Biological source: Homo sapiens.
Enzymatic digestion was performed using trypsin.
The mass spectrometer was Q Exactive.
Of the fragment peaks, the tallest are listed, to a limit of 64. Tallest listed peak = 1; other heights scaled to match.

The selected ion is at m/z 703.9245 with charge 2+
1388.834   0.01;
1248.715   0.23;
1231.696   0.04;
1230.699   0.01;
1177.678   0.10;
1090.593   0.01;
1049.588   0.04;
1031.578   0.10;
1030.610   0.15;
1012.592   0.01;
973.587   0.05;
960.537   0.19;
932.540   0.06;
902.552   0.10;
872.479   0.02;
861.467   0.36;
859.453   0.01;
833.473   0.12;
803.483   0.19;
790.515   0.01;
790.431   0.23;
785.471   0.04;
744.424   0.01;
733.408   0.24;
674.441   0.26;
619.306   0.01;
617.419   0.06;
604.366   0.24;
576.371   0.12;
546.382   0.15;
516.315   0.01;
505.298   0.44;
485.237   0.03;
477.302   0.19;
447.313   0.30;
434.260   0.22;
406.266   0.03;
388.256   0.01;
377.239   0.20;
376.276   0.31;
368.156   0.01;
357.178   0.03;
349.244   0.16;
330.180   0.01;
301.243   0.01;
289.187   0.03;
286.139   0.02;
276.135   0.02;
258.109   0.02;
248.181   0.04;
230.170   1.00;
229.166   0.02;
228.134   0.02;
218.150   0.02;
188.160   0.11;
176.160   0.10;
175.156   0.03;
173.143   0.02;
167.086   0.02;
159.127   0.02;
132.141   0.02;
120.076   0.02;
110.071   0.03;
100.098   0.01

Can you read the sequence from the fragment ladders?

The precursor appears at m/z 703.9245 with charge 2+; its neutral mass is 1405.834 Da.

Stepping through the y ions from the C-terminus, beginning from water plus a proton (19.018):
y1 376.276: +357.258 = K(+229.16)
y2 447.313: +71.037 = A
y3 546.382: +99.069 = V
y4 617.419: +71.037 = A
y5 674.441: +57.022 = G
y6 803.483: +129.042 = E
y7 902.552: +99.069 = V
y8 973.587: +71.035 = A
y9 1030.610: +57.023 = G
Delta mass, final y ion to intact peptide (MH+): 376.23 = F with the terminal +229.16

We read the b series from the N-terminus, starting from a proton (1.007):
b1 377.239: +376.232 = F with the terminal +229.16
b2 434.260: +57.021 = G
b3 505.298: +71.038 = A
b4 604.366: +99.068 = V
b5 733.408: +129.042 = E
b6 790.431: +57.023 = G
b7 861.467: +71.036 = A
b8 960.537: +99.070 = V
b9 1031.578: +71.041 = A
(MH+ - H2O) less the final b ion: 357.25 = K(+229.16)

(+229.16)-FGAVEGAVAK(+229.16) matches; calculated mass 1405.833 Da.

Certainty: 99%
Peak annotations:
| m/z | ion |
|---|---|
| 230.170 | whole tag |
| 505.298 | b3 |
| 861.467 | b7 |
| 376.276 | y1 |
| 447.313 | y2 |
| 674.441 | y5 |
| 733.408 | b5 |
| 604.366 | b4 |
| 790.431 | b6 |
| 434.260 | b2 |
| 377.239 | b1 |
| 960.537 | b8 |
| 477.302 | a3 |
| 803.483 | y6 |
| 349.244 | a1 |
| 546.382 | y3 |
| 1030.610 | y9 |
| 833.473 | a7 |
| 576.371 | a4 |
| 902.552 | y7 |
| 1031.578 | b9 |
| 617.419 | y4 |
| 932.540 | a8 |
| 973.587 | y8 |
| 785.471 | y6-H2O |
| 406.266 | a2 |
| 357.178 | internal GAVE |
| 258.109 | internal EGA |
| 228.134 | internal GAV |
| 286.139 | internal VEG |
| 1012.592 | y9-H2O |